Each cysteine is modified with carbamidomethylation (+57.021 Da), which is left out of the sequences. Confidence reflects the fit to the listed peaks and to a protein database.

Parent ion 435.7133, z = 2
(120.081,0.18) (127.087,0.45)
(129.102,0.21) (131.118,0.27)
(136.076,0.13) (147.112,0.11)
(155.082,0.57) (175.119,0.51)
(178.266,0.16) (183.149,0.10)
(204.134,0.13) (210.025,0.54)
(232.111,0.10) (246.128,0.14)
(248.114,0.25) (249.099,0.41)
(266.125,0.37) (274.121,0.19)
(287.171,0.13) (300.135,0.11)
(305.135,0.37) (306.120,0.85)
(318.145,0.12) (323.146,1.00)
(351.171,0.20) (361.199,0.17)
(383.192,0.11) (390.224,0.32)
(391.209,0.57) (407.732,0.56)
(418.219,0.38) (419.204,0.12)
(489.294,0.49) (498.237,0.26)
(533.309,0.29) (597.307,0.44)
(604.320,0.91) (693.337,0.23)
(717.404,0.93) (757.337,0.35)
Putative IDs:
- LCVFM[Oxidation]GK (confidence 90%)
Modifications: oxidation on M5
Bond coverage: 6 of 6
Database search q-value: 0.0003
Peak identities: imm F = 120.081, y1-H2O = 129.102, y1 = 147.112, y2 = 204.134, a2 = 246.128, b2 = 274.121, y3-CH4SO = 287.171, y3 = 351.171, y4 = 498.237, y5-CH4SO = 533.309, y5 = 597.307, y6-CH4SO = 693.337, y6 = 757.337
Probably co-isolated: GPLDKWR/2 at m/z 436.24, with b2 = 155.082, y1 = 175.119, y2 = 361.199, b4 = 383.192, y3 = 489.294, y4 = 604.320, y5 = 717.404

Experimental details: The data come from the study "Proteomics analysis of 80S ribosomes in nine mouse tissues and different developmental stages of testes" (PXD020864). The sample derives from Mus musculus. The sample: material: kidney; time: adult; extract: 80S ribosome (monosome) proteins. The protease used was trypsin. Setup: Orbitrap Fusion Lumos, HCD.